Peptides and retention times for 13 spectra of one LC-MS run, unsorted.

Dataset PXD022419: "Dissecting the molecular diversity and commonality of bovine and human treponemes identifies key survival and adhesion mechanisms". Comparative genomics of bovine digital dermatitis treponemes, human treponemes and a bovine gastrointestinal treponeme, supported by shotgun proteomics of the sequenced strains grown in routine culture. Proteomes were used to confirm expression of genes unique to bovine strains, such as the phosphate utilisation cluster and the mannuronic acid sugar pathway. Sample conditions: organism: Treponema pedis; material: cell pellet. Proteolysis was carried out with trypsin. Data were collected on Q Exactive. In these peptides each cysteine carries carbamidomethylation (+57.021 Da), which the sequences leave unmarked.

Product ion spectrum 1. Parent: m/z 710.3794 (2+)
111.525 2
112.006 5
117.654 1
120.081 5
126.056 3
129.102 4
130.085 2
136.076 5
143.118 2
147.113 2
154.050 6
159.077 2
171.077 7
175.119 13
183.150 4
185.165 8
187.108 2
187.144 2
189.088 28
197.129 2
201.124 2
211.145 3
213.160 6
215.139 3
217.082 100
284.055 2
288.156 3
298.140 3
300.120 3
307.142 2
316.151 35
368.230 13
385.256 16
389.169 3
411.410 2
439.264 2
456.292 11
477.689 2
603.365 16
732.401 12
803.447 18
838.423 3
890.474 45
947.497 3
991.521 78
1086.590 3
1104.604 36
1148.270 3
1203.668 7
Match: SEVLTSAEFAPIR, high, 99%
Assigned peaks: y1 at 175.119 | y3 at 385.256 | y4 at 456.292 | y5 at 603.365 | y6 at 732.401 | y7 at 803.447 | y8 at 890.474 | y9 at 991.521 | y10 at 1104.604 | y11 at 1203.668 | b2 at 217.082 | b3 at 316.151 | y3-NH3 at 368.230 | y4-NH3 at 439.264 | y10-H2O at 1086.590 | b3-H2O at 298.140 | a2 at 189.088 | a3 at 288.156 | internal SA at 159.077 | internal PI-CO at 183.150 | internal VL-CO at 185.165 | internal LT-CO at 187.144 | internal LT-H2O at 197.129 | internal PI at 211.145 | internal VL at 213.160 | internal LT at 215.139 | internal TSAE at 389.169 | imm. F at 120.081
Eluted at 47.9 min

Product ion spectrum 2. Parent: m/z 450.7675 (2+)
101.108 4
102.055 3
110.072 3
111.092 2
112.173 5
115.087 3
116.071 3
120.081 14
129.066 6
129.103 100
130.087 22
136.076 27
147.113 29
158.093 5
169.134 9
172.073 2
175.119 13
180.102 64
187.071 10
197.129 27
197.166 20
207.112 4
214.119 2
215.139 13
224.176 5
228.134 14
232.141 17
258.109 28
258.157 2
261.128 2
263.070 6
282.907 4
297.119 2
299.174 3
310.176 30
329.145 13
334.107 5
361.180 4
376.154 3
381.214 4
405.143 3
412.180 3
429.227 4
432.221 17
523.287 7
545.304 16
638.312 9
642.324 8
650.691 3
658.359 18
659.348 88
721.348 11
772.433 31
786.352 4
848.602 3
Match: KINLAEGR, high, 99%
Assigned peaks: y1 at 175.119 | y2 at 232.141 | y3 at 361.180 | y4 at 432.221 | y5 at 545.304 | y6 at 659.348 | y7 at 772.433 | y1-NH3 at 158.093 | y6-NH3 at 642.324 | b2-H2O at 224.176 | a1 at 101.108 | internal AEG at 258.109 | internal NLA at 299.174 | imm. E at 102.055
Likely also present: LM[+15.9949]DAAAYK [z=2] - y1 at 147.113 | b2 at 261.128 | y2 at 310.176 | b3 at 376.154 | y3 at 381.214 | y5 at 523.287 | y6 at 638.312
Eluted at 23.6 min

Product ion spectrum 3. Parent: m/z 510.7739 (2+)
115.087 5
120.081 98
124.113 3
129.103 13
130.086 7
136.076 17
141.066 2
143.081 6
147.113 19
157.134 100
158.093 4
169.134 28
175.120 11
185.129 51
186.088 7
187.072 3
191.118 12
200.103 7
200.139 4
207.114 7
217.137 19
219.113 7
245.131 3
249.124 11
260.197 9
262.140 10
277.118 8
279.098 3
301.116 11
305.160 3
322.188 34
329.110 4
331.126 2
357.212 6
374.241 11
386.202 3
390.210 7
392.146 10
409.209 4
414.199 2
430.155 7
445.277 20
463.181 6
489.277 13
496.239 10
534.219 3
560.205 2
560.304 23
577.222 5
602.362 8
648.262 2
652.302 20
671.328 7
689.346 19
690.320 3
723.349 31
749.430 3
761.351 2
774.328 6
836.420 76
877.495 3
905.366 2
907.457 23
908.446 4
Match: IAFEDANIK, high, 99%
Assigned peaks: y1 at 147.113 | y2 at 260.197 | y3 at 374.241 | y4 at 445.277 | y5 at 560.304 | y6 at 689.346 | y7 at 836.420 | y8 at 907.457 | b2 at 185.129 | b7 at 761.351 | y1-H2O at 129.103 | y1-NH3 at 130.086 | y3-NH3 at 357.212 | a2 at 157.134 | internal AN-CO at 158.093 | internal AN at 186.088 | internal DA at 187.072 | internal AF-CO at 191.118 | internal AF at 219.113 | internal FE-CO at 249.124 | internal FE at 277.118 | internal DAN at 301.116 | internal FED at 392.146 | internal DANI at 414.199 | internal EDAN at 430.155 | internal AFED at 463.181 | imm. F at 120.081
Eluted at 36.6 min

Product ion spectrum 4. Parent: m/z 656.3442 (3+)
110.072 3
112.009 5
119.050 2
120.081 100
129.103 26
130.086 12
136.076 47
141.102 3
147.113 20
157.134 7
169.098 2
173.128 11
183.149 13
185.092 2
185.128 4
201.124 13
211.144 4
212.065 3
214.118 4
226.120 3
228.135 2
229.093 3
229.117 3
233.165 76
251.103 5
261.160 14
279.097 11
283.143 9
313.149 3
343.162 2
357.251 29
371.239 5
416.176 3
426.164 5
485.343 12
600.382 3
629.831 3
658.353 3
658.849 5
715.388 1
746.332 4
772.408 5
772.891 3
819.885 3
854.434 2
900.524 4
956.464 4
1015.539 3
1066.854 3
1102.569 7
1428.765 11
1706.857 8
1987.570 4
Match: LFYDLGGVSDKGDDKPIK, high, 99%
Assigned peaks: y1 at 147.113 | y3 at 357.251 | y4 at 485.343 | y5 at 600.382 | y6 at 715.388 | y7 at 772.408 | y8 at 900.524 | y9 at 1015.539 | y10 at 1102.569 | y12^2 at 629.831 | y13^2 at 658.353 | y14 at 1428.765 | y16 at 1706.857 | b2 at 261.160 | y1-H2O at 129.103 | y1-NH3 at 130.086 | a2 at 233.165 | internal PI-CO at 183.149 | internal DL-CO at 201.124 | internal PI at 211.144 | internal GGV at 214.118 | internal LGG at 228.135 | internal DL at 229.117 | internal YD-CO at 251.103 | internal YD at 279.097 | internal DLGG at 343.162 | internal DKGD at 416.176 | internal FYD at 426.164 | imm. F at 120.081 | imm. Y at 136.076
Eluted at 43.0 min

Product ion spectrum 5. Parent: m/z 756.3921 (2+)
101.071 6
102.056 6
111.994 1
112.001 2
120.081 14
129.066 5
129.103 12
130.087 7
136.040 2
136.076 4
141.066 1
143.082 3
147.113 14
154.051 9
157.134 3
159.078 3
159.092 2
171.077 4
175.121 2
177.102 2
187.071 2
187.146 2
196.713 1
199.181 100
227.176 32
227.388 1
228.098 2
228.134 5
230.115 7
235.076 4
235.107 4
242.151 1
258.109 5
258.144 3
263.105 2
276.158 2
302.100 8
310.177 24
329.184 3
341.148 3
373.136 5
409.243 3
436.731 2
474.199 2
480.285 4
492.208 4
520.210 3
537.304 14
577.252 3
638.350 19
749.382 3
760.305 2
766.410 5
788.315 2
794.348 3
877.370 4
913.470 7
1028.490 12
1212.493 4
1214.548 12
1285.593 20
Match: LIAGEDFQTGAVYK, high, 99%
Assigned peaks: y1 at 147.113 | y2 at 310.177 | y3 at 409.243 | y4 at 480.285 | y5 at 537.304 | y6 at 638.350 | y7 at 766.410 | y8 at 913.470 | y9 at 1028.490 | y11 at 1214.548 | y12 at 1285.593 | b2 at 227.176 | y1-H2O at 129.103 | y1-NH3 at 130.087 | y7-NH3 at 749.382 | a2 at 199.181 | internal AG at 129.066 | internal TG-H2O at 141.066 | internal TG at 159.078 | internal GE at 187.071 | internal GAV at 228.134 | internal QT at 230.115 | internal DF-CO at 235.107 | internal IAG at 242.151 | internal AGE at 258.109 | internal DF at 263.105 | internal GED at 302.100 | internal TGAV at 329.184 | internal AGED at 373.136 | internal DFQT at 492.208 | imm. Q at 101.071 | imm. E at 102.056 | imm. F at 120.081 | imm. Y at 136.076
Eluted at 43.6 min

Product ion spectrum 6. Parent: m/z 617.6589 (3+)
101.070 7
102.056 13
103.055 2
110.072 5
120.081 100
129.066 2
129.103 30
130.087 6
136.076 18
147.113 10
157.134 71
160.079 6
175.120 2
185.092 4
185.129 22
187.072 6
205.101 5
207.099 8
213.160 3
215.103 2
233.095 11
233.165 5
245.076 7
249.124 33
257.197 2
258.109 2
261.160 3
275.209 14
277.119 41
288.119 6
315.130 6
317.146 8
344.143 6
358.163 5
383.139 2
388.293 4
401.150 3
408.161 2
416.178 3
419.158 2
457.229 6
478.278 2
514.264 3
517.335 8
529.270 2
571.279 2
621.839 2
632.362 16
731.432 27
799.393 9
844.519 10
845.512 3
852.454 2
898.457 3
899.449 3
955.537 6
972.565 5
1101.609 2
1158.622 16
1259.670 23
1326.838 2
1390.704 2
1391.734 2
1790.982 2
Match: ALFEMTGEQIVDEIKK, high, 99%
Assigned peaks: y1 at 147.113 | y2 at 275.209 | y3 at 388.293 | y4 at 517.335 | y5 at 632.362 | y6 at 731.432 | y7 at 844.519 | y8 at 972.565 | y9 at 1101.609 | y10 at 1158.622 | y11 at 1259.670 | b2 at 185.129 | y1-H2O at 129.103 | y1-NH3 at 130.087 | y2-H2O at 257.197 | y8-NH3 at 955.537 | y8-NH3^2 at 478.278 | y11-NH3^2 at 621.839 | a2 at 157.134 | internal GE at 187.072 | internal MT-CO at 205.101 | internal IV at 213.160 | internal VD at 215.103 | internal MT at 233.095 | internal LF-CO at 233.165 | internal DE at 245.076 | internal FE-CO at 249.124 | internal EQ at 258.109 | internal LF at 261.160 | internal FE at 277.119 | internal TGE at 288.119 | internal GEQ at 315.130 | internal VDE at 344.143 | internal DEI at 358.163 | internal FEM at 408.161 | internal TGEQ at 416.178 | internal EMTG at 419.158 | internal IVDE at 457.229 | imm. Q at 101.070 | imm. E at 102.056 | imm. F at 120.081
Eluted at 55.8 min

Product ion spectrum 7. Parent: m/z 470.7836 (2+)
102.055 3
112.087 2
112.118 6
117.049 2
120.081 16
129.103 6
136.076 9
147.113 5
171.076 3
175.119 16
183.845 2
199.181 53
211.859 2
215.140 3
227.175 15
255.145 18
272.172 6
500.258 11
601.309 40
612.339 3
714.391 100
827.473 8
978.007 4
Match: IIITNNPR, high, 99%
Assigned peaks: y1 at 175.119 | y2 at 272.172 | y4 at 500.258 | y5 at 601.309 | y6 at 714.391 | y7 at 827.473 | b2 at 227.175 | y2-NH3 at 255.145 | a2 at 199.181 | internal IT at 215.140 | imm. R-NH3 at 112.087
Eluted at 26.8 min

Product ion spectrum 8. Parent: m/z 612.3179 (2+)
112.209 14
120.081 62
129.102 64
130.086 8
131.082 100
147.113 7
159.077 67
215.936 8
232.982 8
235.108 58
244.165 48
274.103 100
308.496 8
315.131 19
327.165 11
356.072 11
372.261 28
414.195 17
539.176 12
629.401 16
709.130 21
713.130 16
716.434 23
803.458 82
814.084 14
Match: SADFSSGTVKPK, high, 99%
Assigned peaks: y1 at 147.113 | y2 at 244.165 | y3 at 372.261 | y6 at 629.401 | y7 at 716.434 | y8 at 803.458 | b2 at 159.077 | b3 at 274.103 | y1-H2O at 129.102 | y1-NH3 at 130.086 | a2 at 131.082 | internal FS at 235.108 | imm. F at 120.081
Eluted at 23.0 min

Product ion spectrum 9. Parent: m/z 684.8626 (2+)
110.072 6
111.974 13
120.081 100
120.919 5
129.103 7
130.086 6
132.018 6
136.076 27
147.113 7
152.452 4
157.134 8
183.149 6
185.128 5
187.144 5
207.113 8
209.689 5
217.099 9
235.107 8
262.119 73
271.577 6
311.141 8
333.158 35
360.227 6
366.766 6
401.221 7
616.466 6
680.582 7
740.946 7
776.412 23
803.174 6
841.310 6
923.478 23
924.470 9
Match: FNAIFSLSENVK, high, 99%
Assigned peaks: y1 at 147.113 | y3 at 360.227 | y7 at 776.412 | y8 at 923.478 | b2 at 262.119 | b3 at 333.158 | y1-H2O at 129.103 | y1-NH3 at 130.086 | internal AI-CO at 157.134 | internal AI at 185.128 | internal FS-CO at 207.113 | internal FS-H2O at 217.099 | internal FS at 235.107 | imm. F at 120.081
Eluted at 53.8 min

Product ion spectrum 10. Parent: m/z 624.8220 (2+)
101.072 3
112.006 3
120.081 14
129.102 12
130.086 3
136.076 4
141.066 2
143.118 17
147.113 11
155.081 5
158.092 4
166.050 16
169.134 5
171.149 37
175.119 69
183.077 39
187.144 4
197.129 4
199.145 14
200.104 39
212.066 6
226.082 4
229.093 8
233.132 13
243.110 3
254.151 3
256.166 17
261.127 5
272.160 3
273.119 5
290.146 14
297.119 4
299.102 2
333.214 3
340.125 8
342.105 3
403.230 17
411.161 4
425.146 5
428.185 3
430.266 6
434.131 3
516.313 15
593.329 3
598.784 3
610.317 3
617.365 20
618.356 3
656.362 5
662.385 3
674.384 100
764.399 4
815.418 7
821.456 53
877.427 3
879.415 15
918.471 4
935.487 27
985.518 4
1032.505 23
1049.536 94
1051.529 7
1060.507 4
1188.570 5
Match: AQNNFGTLIDR, high, 99%
Assigned peaks: y1 at 175.119 | y2 at 290.146 | y3 at 403.230 | y4 at 516.313 | y5 at 617.365 | y6 at 674.384 | y7 at 821.456 | y8 at 935.487 | y9 at 1049.536 | b2 at 200.104 | b4 at 428.185 | y1-NH3 at 158.092 | y2-NH3 at 273.119 | y6-H2O at 656.362 | y8-NH3 at 918.471 | y9-NH3 at 1032.505 | b2-NH3 at 183.077 | b3-NH3 at 297.119 | b4-NH3 at 411.161 | internal NN at 229.093 | internal QN at 243.110 | internal GTL-H2O at 254.151 | internal GTL at 272.160 | imm. Q at 101.072 | imm. F at 120.081
Eluted at 39.9 min

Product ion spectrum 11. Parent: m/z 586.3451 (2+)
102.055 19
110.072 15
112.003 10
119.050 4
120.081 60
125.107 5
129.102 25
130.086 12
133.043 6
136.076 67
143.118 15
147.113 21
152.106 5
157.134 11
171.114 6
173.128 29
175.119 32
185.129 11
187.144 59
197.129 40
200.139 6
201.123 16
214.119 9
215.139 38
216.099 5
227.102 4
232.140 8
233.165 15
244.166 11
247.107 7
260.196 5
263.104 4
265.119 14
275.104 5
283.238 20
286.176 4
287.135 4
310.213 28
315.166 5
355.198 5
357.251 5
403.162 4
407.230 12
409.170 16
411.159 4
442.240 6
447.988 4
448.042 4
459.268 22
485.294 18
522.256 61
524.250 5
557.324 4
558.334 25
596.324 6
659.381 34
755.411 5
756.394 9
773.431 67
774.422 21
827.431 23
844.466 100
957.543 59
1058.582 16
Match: LTLANTVNIGR, high, 99%
Assigned peaks: y1 at 175.119 | y2 at 232.140 | y4 at 459.268 | y5 at 558.334 | y6 at 659.381 | y7 at 773.431 | y8 at 844.466 | y9 at 957.543 | y10 at 1058.582 | b2 at 215.139 | y4-NH3 at 442.240 | y7-H2O at 755.411 | y7-NH3 at 756.394 | y8-NH3 at 827.431 | b2-H2O at 197.129 | b3-H2O at 310.213 | a2 at 187.144 | internal IG-CO at 143.118 | internal LA-CO at 157.134 | internal IG at 171.114 | internal TV-CO at 173.128 | internal LA at 185.129 | internal TV at 201.123 | internal VN at 214.119 | internal NT at 216.099 | internal TLA at 286.176 | internal ANT at 287.135 | internal NTV at 315.166
Eluted at 42.7 min

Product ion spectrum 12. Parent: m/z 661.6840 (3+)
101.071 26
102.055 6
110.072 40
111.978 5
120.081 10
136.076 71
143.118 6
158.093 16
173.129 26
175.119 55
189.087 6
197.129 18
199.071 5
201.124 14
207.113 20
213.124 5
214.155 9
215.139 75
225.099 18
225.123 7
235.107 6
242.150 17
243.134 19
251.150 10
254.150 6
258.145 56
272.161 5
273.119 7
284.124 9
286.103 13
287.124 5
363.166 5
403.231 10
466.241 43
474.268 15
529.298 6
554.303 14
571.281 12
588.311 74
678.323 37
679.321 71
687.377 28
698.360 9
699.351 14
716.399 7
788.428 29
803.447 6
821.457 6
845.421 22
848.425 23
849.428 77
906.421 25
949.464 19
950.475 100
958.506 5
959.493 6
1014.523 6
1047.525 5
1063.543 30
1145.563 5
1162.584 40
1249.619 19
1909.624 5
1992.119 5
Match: ELLQIHSPGGYTVNAIDR, high, 99%
Assigned peaks: y1 at 175.119 | y3 at 403.231 | y4 at 474.268 | y5 at 588.311 | y6 at 687.377 | y7 at 788.428 | y11 at 1162.584 | y12 at 1249.619 | b2 at 243.134 | b7 at 821.457 | y1-NH3 at 158.093 | y2-NH3 at 273.119 | y5-NH3 at 571.281 | y10-H2O at 1047.525 | y11-NH3 at 1145.563 | b2-H2O at 225.123 | b7-H2O at 803.447 | b9-NH3 at 958.506 | a1 at 102.055 | a2 at 215.139 | internal TV-CO at 173.129 | internal TV at 201.124 | internal LQ-CO at 214.155 | internal HS at 225.099 | internal LQ at 242.150 | internal IH at 251.150 | internal QIHS at 466.241 | imm. Q at 101.071 | imm. H at 110.072 | imm. Y at 136.076
Eluted at 48.2 min

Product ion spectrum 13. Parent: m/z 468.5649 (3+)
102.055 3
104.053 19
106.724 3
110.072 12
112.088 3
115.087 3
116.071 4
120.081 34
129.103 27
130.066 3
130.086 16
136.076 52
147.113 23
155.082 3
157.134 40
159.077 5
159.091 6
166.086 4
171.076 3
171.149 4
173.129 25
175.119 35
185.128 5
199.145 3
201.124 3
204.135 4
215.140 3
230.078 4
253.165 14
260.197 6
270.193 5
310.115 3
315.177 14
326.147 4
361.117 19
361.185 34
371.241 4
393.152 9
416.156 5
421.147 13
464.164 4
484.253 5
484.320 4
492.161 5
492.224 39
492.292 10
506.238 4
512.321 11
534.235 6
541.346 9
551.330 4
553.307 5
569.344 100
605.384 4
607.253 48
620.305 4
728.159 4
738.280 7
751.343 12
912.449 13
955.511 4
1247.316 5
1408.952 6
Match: LRIEGPMDMGER, high, 99%
Assigned peaks: y1 at 175.119 | y3 at 361.185 | y4 at 492.224 | y5 at 607.253 | b2 at 270.193 | b4 at 512.321 | b5 at 569.344 | b2-NH3 at 253.165 | b5-H2O at 551.330 | a5 at 541.346 | internal GP at 155.082 | imm. E at 102.055 | imm. M at 104.053 | imm. R-NH3 at 112.088
Eluted at 40.4 min